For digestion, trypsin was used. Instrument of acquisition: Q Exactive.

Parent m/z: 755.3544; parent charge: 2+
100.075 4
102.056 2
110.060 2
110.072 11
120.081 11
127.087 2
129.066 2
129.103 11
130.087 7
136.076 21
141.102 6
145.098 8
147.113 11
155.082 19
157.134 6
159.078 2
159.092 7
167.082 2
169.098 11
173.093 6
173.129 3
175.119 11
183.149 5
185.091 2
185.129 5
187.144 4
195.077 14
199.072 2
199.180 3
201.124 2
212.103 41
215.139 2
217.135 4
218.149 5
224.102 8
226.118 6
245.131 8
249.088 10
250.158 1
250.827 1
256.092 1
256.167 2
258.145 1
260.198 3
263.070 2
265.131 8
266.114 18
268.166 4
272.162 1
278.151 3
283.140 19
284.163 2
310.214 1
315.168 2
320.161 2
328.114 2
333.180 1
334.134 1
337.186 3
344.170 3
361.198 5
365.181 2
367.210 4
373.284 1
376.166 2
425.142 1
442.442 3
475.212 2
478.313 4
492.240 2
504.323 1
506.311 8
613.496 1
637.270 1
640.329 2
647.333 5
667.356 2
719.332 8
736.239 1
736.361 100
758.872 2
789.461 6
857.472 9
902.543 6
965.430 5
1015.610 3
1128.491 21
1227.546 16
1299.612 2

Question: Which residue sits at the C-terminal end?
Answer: Arginine, symbol R.

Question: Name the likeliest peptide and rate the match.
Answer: NPAVYNDPFMWR (very high)

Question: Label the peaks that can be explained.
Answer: 120.08 (immonium F); 136.08 (immonium Y); 141.10 (internal-PA-CO); 159.09 (immonium W); 169.10 (internal-PA); 175.12 (y1); 195.08 (b2-NH3); 212.10 (b2); 217.14 (internal-PF-CO); 245.13 (internal-PF); 265.13 (b3-H2O); 266.11 (b3-NH3); 268.17 (internal-PAV); 283.14 (b3); 344.17 (y2-NH3); 361.20 (y2); 365.18 (b4-NH3); 475.21 (y3-NH3); 492.24 (y3); 719.33 (y5-NH3); 736.36 (y5); 965.43 (y7); 1128.49 (y8)

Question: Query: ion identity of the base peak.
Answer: Peak at m/z 736.361, assigned y5: the last 5 residues (PFMWR), charge 1+.